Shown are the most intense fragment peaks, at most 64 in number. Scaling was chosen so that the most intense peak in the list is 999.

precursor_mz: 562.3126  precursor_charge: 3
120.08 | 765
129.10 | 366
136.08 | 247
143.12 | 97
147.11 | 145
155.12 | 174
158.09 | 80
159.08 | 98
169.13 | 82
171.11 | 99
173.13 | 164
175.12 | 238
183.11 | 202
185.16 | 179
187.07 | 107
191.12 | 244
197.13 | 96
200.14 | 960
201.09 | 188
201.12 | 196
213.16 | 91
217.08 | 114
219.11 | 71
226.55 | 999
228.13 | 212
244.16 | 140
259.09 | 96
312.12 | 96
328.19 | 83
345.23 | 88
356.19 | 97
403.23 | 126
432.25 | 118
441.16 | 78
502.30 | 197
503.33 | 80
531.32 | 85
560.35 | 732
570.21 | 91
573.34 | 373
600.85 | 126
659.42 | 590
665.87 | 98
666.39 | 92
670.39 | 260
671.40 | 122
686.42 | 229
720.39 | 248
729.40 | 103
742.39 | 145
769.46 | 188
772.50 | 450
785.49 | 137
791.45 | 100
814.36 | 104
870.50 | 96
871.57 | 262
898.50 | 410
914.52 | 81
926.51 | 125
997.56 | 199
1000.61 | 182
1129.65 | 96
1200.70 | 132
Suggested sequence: NLQEAEEVLVGSLRK, 0.99
Modified residues: none
Molecular formula: C72H125N21O25
Source protein: Enoyl-(Acyl-carrier-protein) reductase II (Ferpe_0889, H9UBV8)
Protein positions: 251-265
Protein's organism: Fervidobacterium pennivorans
Observed mass: 1683.916 Da
Residues the ladder does not order: N1-L2, S12-R14
Identified fragments: 147.11 (y1), 503.33 (y4), 560.35 (y5), 659.42 (y6), 772.50 (y7), 871.57 (y8), 1000.61 (y9), 1129.65 (y10), 1200.70 (y11), 600.85 (y11++), 729.40 (y13++), 228.13 (b2), 356.19 (b3), 814.36 (b7), 129.10 (y1-H2O), 720.39 (y13-H2O++), 200.14 (a2), 328.19 (a3)
Probable co-eluting peptide: RLTLEGVEVIAVVER, charge 3, m/z 561.66; its peaks: 175.12 (y1), 403.23 (y3), 502.30 (y4), 573.34 (y5), 670.39 (b6), 686.42 (y6), 769.46 (b7), 785.49 (y7), 898.50 (b8), 914.52 (y8), 997.56 (b9)

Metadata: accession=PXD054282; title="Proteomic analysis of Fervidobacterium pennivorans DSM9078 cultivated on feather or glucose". Organism of origin: Fervidobacterium pennivorans DSM 9078. Experimental condition: strain: DSM 9078; genome: CP003260. The peptides come from proteins digested with trypsin. Spectra were acquired on Orbitrap Exploris 480.